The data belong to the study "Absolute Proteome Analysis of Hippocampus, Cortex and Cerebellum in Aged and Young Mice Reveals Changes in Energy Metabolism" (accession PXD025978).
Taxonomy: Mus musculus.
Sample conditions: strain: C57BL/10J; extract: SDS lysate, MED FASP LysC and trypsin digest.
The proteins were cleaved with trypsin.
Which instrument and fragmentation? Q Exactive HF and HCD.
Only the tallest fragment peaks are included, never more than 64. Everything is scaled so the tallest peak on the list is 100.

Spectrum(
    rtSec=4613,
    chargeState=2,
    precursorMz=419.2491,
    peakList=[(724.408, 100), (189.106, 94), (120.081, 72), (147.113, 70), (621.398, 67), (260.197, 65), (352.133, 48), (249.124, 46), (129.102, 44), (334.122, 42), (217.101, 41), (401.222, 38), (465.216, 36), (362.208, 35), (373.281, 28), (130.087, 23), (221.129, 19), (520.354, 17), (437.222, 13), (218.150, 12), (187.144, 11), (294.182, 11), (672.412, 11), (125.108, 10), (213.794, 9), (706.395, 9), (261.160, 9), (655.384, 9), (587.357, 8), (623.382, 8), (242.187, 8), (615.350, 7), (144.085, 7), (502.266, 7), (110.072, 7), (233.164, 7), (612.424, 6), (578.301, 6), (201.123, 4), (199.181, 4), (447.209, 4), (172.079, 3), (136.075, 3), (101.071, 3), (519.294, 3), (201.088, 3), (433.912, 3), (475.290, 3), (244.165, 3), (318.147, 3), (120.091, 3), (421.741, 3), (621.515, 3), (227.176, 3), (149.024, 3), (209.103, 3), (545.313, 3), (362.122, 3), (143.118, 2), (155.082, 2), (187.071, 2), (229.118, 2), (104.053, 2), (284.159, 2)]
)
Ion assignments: {"y(6)": 724.408, "a(2)": 189.106, "F immonium": 120.081, "y(1)": 147.113, "y(5)": 621.398, "y(2)": 260.197, "internal-CTF": 352.133, "internal-TF": 249.124, "y(1)-H2O": 129.102, "internal-CTF-H2O": 334.122, "b(2)": 217.101, "b(4)": 465.216, "internal-TFI": 362.208, "y(3)": 373.281, "y(1)-NH3": 130.087, "internal-TF-CO": 221.129, "y(4)": 520.354, "a(4)": 437.222, "y(6)-H2O": 706.395, "internal-FI": 261.160, "y(2)-H2O": 242.187, "internal-FI-CO": 233.164, "b(5)": 578.301, "internal-IL-CO": 199.181, "b(4)-H2O": 447.209, "internal-TFIL": 475.290, "b(3)": 318.147, "internal-IL": 227.176}
Peptide call: LCTFILK
Probability: 0.99
Also possible: nothing close
PTMs: none
Molecular formula: C40H68N8O9S
Calculated mass: 836.4830 Da
Precursor error: +0.8 ppm
Share of listed intensity explained: 81%
Bond coverage: 6 of 6
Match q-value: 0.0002
Protein match: Eukaryotic translation initiation factor 5 (Eif5, P59325)
Location: 137-143
Taxon: Mus musculus
Neutral mass: 836.484 Da